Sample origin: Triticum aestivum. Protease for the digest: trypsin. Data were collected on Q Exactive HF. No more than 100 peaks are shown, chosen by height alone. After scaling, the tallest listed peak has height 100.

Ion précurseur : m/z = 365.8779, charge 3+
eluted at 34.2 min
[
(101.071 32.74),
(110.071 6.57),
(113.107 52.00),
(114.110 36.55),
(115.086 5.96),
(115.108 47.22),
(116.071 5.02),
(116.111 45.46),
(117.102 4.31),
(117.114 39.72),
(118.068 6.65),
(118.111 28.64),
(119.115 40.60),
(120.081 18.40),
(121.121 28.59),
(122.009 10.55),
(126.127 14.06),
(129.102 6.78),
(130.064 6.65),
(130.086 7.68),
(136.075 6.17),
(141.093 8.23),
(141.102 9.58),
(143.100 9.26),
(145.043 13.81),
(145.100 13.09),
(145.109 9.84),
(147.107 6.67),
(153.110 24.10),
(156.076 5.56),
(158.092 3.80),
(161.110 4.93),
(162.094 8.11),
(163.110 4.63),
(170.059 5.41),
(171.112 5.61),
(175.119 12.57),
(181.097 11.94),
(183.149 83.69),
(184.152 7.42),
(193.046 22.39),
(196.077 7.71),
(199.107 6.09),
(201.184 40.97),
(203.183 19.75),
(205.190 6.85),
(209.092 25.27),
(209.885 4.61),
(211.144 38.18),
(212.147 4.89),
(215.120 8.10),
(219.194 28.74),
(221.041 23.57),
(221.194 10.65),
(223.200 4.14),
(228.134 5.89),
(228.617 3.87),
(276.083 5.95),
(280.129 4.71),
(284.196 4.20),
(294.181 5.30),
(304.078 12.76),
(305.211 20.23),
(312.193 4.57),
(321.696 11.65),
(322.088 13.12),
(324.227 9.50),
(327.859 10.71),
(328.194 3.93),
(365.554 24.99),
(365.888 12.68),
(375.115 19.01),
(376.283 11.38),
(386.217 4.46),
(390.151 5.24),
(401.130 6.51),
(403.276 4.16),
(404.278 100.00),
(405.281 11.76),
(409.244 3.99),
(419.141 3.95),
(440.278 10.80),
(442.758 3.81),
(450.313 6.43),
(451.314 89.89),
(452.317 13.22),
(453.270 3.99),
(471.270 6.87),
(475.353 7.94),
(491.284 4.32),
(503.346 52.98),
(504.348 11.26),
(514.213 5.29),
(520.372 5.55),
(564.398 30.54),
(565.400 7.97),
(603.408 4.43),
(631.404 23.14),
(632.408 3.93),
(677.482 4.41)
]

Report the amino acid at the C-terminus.
Lysine, i.e. K.

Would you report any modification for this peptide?
Yes, the peptide carries methylthio (MMTS) blocking on C1 and an iTRAQ 8-plex tag on K7.

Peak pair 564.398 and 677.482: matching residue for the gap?
Gap: 113.084 | Match: leucine or isoleucine (L/I) | Residue mass: 113.084

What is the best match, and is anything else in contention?
C[+45.9877]ATPILK[+304.2054]
Confidence in the match: 95%
Other contenders: none

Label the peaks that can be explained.
451.314: y1
113.107: tag reporter
115.108: tag reporter
116.111: tag reporter
119.115: tag reporter
117.114: tag reporter
114.110: tag reporter
564.398: y2
118.111: tag reporter
121.121: tag reporter
221.041: b2
193.046: a2
305.211: tag ion
452.317: y1 iso1
322.088: b3
304.078: b3-H2O
122.009: a1
565.400: y2 iso1
401.130: b4-H2O
514.213: b5-H2O
677.482: y3
117.102: tag reporter
419.141: b4

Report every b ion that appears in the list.
b2, b3 and b4.

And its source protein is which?
Thylakoid membrane protein slr0575 (LOC123163859, A0A3B6TRL4), residues 148 to 154; the same sequence is also encoded elsewhere (other genes: 4).

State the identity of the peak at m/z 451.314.
Ion: y1. m/z: 451.314. Corresponds to the last residue (K), charge 1+.